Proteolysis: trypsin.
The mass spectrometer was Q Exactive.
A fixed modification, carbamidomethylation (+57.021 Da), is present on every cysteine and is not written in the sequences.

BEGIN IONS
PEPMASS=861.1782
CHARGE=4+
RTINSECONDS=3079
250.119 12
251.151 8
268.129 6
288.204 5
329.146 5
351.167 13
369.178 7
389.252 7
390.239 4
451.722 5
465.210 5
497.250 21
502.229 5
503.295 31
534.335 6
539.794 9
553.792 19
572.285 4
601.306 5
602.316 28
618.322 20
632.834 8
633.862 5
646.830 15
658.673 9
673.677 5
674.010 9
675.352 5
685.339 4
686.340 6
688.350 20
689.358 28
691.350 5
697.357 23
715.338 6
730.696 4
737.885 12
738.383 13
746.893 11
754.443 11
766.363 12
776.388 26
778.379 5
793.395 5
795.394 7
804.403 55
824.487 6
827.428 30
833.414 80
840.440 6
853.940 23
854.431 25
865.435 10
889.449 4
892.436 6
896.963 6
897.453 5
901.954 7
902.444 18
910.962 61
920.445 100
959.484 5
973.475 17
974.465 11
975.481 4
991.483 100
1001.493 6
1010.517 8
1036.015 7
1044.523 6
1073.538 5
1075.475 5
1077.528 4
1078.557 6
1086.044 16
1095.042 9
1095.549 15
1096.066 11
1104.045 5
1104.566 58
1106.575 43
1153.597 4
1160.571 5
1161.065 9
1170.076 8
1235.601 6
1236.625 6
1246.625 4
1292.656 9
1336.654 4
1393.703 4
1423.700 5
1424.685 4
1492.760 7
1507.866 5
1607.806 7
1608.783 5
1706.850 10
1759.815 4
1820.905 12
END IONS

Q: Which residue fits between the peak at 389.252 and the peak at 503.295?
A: The residue matching the gap of 114.043 is asparagine (N), residue mass 114.043.

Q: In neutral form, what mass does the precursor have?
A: (m/z − 1.00728) × 4 = 3440.684 Da.

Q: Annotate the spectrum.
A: 288.204 [y_2+ +IR], 389.252 [y_3+ +T], 503.295 [y_4+ +N], 618.322 [y_5+ +D], 689.358 [y_6+ +A], 776.388 [y_7+ +S], 833.414 [y_8+ +G], 920.445 [y_9+ +S], 991.483 [y_10+ +A], 1104.566 [y_11+ +I], 1235.601 [y_12+ +M], 1336.654 [y_13+ +T], 1423.700 [y_14+ +S], 793.395 [y_30++++], 572.285 [b_5+], 766.363 [b_7+ +GH], 865.435 [b_8+ +V], 497.250 [b_10++ +GA], 1106.575 [b_11+ +I], 553.792 [b_11++], 1292.656 [b_12+ +W], 646.830 [b_12++], 1393.703 [b_13+ +T], 697.357 [b_13++], 1492.760 [b_14+ +V], 746.893 [b_14++], 1607.806 [b_15+ +D], 804.403 [b_15++], 1706.850 [b_16+ +V], 853.940 [b_16++], 1820.905 [b_17+ +N], 910.962 [b_17++], 959.484 [b_18++ +P], 673.677 [b_19+++ +T], 1104.045 [b_21++ +ST], 889.449 [b_26+++], 902.444 [y_9-H2O+], 451.722 [y_9-H2O++], 973.475 [y_10-H2O+], 974.465 [y_10-NH3+], 688.350 [b_13-H2O++], 737.885 [b_14-H2O++], 795.394 [b_15-H2O++], 901.954 [b_17-H2O++], 1001.493 [b_19-NH3++], 1044.523 [b_20-H2O++], 1095.042 [b_21-H2O++], 1095.549 [b_21-NH3++], 1160.571 [b_22-H2O++], 1161.065 [b_22-NH3++], 329.146 [internal DVN], 502.229 [internal WTVD], 674.010 [b_19+++ iso1], 738.383 [b_14-H2O++ iso1]

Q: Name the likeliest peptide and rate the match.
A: LGTYHGHVGAIWTVDVNPTSTMIASGSADNTIR (prob. 0.99)